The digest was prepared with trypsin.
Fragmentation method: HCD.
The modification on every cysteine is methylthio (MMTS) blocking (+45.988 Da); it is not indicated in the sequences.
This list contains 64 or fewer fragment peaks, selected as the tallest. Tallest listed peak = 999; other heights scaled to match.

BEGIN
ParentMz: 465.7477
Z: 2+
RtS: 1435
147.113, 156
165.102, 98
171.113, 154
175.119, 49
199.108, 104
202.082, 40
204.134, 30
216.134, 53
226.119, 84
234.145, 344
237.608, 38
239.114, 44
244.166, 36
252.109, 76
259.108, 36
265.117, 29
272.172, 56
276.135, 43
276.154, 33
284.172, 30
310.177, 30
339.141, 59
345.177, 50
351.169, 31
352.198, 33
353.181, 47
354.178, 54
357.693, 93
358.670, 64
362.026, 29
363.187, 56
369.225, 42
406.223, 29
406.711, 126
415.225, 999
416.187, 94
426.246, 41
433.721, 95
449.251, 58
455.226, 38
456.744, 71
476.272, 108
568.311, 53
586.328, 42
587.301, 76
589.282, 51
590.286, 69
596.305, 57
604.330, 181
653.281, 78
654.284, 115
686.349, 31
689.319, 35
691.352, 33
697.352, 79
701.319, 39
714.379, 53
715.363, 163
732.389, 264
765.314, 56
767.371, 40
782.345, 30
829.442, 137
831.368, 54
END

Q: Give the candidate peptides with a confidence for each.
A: TPQQLESK (very strong, 99%)

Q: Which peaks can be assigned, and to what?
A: y(7)++ 415.225; y(2) 234.145; y(6) 732.389; y(5) 604.330; y(6)-NH3 715.363; y(1) 147.113; a(2) 171.113; y(7) 829.442; y(7)-NH3++ 406.711; y(4) 476.272; b(2) 199.108; y(6)-H2O++ 357.693; PQ internal 226.119; b(6) 697.352; y(5)-NH3 587.301; precursor-H2O++ 456.744; PQQLE internal 596.305; y(3) 363.187; PQQ internal 354.178; b(5) 568.311; y(6)-H2O 714.379; y(2)-H2O 216.134; y(3)-H2O 345.177; b(4) 455.226; y(7)-H2O++ 406.223

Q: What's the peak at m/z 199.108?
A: mz=199.108; ion=b(2); description=the first 2 residues (TP), charge 1+